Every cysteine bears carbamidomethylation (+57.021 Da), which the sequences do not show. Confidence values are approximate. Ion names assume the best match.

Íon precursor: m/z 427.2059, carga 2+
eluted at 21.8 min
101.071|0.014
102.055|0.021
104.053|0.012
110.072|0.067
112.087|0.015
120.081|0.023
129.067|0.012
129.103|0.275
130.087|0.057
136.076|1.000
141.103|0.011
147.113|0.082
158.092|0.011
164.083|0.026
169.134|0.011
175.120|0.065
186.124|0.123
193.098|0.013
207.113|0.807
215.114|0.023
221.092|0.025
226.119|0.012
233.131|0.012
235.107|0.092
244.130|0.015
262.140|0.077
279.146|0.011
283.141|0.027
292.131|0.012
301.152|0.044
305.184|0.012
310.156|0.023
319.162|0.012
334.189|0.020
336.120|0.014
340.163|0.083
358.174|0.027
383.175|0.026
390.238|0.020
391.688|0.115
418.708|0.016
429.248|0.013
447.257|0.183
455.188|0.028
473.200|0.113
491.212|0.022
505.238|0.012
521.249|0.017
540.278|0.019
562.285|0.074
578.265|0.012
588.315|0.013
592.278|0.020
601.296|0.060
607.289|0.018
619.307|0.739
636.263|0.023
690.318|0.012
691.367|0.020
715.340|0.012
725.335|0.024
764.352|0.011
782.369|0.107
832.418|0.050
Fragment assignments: {"147.113": "y1 +K", "262.140": "y2 +D", "390.238": "y3 +K", "447.257": "y4 +G", "562.285": "y5 +D", "619.307": "y6 +G", "310.156": "y6++", "782.369": "y7 +Y", "391.688": "y7++", "235.107": "b2 +AY", "292.131": "b3 +G", "592.278": "b6 +DGK", "129.103": "y1-H2O", "130.087": "y1-NH3", "244.130": "y2-H2O", "429.248": "y4-H2O", "601.296": "y6-H2O", "301.152": "y6-H2O++", "383.175": "y7-NH3++", "207.113": "a2", "186.124": "GK internal", "193.098": "YG-CO internal", "221.092": "YG internal", "336.120": "YGD internal", "358.174": "GDGK internal", "136.076": "imm(Y)"}
Hits: {"AYGDGKDK": "secure"}
Modifications: none; Calculated monoisotopic mass: 852.3977 Da; Mass error: -0.6 ppm; Share of listed intensity explained: 81%; Neutral mass: 852.397 Da; Cleavage: one end was not made by the enzyme

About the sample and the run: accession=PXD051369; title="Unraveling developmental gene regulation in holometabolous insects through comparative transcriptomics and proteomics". Source organism: Bombyx mori. Sample details: material: whole animal; time: pupa, day 3 post-pupation; stage: pupa. Proteins were proteolysed with trypsin. Spectra were acquired by HCD fragmentation; the instrument was Orbitrap Exploris 480.